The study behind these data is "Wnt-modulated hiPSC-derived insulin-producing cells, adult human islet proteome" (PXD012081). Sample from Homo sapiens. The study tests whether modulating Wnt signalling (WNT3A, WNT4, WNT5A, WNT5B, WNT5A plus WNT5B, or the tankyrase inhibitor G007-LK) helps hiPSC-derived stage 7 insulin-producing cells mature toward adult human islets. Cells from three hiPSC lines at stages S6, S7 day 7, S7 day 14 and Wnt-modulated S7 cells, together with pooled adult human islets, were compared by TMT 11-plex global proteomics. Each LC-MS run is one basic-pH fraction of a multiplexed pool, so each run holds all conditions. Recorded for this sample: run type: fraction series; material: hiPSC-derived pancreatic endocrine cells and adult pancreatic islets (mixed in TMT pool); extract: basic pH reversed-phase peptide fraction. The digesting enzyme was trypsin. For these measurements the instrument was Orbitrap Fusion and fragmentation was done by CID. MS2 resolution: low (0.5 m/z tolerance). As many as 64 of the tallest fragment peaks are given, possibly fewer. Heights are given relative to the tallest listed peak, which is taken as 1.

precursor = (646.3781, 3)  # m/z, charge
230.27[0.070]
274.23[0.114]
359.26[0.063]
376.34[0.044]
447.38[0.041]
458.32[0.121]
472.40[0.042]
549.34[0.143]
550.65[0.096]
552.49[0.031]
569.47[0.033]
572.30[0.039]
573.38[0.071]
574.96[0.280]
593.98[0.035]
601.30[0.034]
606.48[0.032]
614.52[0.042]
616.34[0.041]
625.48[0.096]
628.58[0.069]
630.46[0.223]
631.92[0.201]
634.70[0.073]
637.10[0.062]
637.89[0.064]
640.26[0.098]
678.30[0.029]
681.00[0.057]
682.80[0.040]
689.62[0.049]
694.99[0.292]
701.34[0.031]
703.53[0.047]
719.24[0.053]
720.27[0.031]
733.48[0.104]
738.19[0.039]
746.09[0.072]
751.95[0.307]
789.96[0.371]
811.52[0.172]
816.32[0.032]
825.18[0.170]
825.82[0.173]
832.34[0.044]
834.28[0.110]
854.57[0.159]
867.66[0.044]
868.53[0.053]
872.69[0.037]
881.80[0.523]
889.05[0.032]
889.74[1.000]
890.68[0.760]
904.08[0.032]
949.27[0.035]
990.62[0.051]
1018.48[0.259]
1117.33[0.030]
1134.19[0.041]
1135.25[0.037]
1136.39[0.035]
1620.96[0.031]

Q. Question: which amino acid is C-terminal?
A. Residue: arginine (R).

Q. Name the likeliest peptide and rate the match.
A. (tmt)-ELTSELK(tmt)ENFIR (confidence 0.99)

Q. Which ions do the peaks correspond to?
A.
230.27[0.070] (n/a)
274.23[0.114] (n/a)
359.26[0.063] (b1)
376.34[0.044] (n/a)
447.38[0.041] (n/a)
458.32[0.121] (n/a)
472.40[0.042] (b2)
549.34[0.143] (y4)
550.65[0.096] (n/a)
552.49[0.031] (n/a)
569.47[0.033] (n/a)
572.30[0.039] (n/a)
573.38[0.071] (b3)
574.96[0.280] (y7^2)
593.98[0.035] (n/a)
601.30[0.034] (n/a)
606.48[0.032] (n/a)
614.52[0.042] (n/a)
616.34[0.041] (n/a)
625.48[0.096] (n/a)
628.58[0.069] (n/a)
630.46[0.223] (b7^2 or y8-H2O^2)
631.92[0.201] (n/a)
634.70[0.073] (n/a)
637.10[0.062] (n/a)
637.89[0.064] (n/a)
640.26[0.098] (n/a)
678.30[0.029] (y5)
681.00[0.057] (n/a)
682.80[0.040] (y9^2)
689.62[0.049] (n/a)
694.99[0.292] (b8^2)
701.34[0.031] (n/a)
703.53[0.047] (n/a)
719.24[0.053] (n/a)
720.27[0.031] (n/a)
733.48[0.104] (y10^2)
738.19[0.039] (n/a)
746.09[0.072] (n/a)
751.95[0.307] (b9^2)
789.96[0.371] (y11^2)
811.52[0.172] (n/a)
816.32[0.032] (n/a)
825.18[0.170] (n/a)
825.82[0.173] (b10^2)
832.34[0.044] (n/a)
834.28[0.110] (n/a)
854.57[0.159] (n/a)
867.66[0.044] (n/a)
868.53[0.053] (n/a)
872.69[0.037] (n/a)
881.80[0.523] (b11^2)
889.05[0.032] (n/a)
889.74[1.000] (n/a)
890.68[0.760] (n/a)
904.08[0.032] (n/a)
949.27[0.035] (n/a)
990.62[0.051] (n/a)
1018.48[0.259] (y6-NH3)
1117.33[0.030] (n/a)
1134.19[0.041] (n/a)
1135.25[0.037] (n/a)
1136.39[0.035] (n/a)
1620.96[0.031] (n/a)

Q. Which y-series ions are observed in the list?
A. y4, y5, y7, y9, y10 and y11.

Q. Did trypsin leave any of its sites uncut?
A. 1, C-terminal to K7.

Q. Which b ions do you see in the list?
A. b1, b2, b3, b8, b9, b10 and b11.

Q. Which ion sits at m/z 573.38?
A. Peak m/z 573.38 -> b3: the first 3 residues (ELT), charge 1+.